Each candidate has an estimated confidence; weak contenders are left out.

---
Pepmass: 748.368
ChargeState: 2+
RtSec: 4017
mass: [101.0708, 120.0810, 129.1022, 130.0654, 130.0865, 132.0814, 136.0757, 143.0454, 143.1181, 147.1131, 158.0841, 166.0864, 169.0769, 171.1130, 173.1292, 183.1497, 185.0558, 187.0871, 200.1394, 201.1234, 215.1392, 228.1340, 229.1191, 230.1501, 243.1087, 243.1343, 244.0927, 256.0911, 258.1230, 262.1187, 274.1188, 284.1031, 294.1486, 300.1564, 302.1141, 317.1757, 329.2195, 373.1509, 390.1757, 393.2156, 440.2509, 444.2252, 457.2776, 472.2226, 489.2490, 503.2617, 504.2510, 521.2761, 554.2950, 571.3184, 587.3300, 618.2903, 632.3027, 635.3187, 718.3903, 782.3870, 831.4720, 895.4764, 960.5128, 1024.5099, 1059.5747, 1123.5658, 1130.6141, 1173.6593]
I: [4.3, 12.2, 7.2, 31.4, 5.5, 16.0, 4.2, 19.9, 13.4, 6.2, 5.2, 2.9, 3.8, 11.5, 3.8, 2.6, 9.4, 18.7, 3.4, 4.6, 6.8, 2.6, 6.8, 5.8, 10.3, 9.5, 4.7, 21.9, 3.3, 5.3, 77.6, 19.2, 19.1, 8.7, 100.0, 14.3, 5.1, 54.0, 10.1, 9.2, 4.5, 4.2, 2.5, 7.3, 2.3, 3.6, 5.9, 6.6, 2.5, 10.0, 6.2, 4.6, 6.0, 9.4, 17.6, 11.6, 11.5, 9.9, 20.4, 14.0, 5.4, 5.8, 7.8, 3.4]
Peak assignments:
147.1131  y1+ +K
294.1486  y2+ +M(ox)
393.2156  y3+ +V
521.2761  y4+ +Q
635.3187  y5+ +N
782.3870  y6+ +F
895.4764  y7+ +L
1024.5099  y8+ +E
302.1141  b2+ +DW
373.1509  b3+ +A
472.2226  b4+ +V
129.1022  y1-H2O+
130.0865  y1-NH3+
230.1501  y2-CH4SO+
329.2195  y3-CH4SO+
457.2776  y4-CH4SO+
503.2617  y4-H2O+
504.2510  y4-NH3+
571.3184  y5-CH4SO+
618.2903  y5-NH3+
718.3903  y6-CH4SO+
831.4720  y7-CH4SO+
960.5128  y8-CH4SO+
1130.6141  y10-CH4SO+
284.1031  b2-H2O+
274.1188  a2+
444.2252  a4+
143.1181  internal-AV-CO
171.1130  internal-AV
200.1394  internal-QV-CO
201.1234  internal-VE-CO
215.1392  internal-EL-CO
228.1340  internal-QV
229.1191  internal-VE
243.1087  internal-NQ
243.1343  internal-EL
258.1230  internal-WA
262.1187  internal-FN
300.1564  internal-AVE
390.1757  internal-FNQ
489.2490  internal-FNQV
101.0708  imm. Q
120.0810  imm. F
Proposed peptides:
  DWAVELFNQVM(ox)K	0.99
Calculated monoisotopic mass: 1494.7177 Da; Intensity explained: 75%; Bond coverage: 10 of 11; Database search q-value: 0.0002; From protein: aminomethyltransferase (gcvT, S5ZVJ4); Neutral mass: 1494.721 Da

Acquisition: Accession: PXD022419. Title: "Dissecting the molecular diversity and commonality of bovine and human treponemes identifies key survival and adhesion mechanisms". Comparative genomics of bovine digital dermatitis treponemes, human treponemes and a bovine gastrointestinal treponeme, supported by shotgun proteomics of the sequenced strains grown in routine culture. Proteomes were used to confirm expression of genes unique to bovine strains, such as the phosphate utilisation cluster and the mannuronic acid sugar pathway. Experimental condition: organism: Treponema pedis; material: cell pellet. Proteins were digested with trypsin. Mass spectrometer: Q Exactive.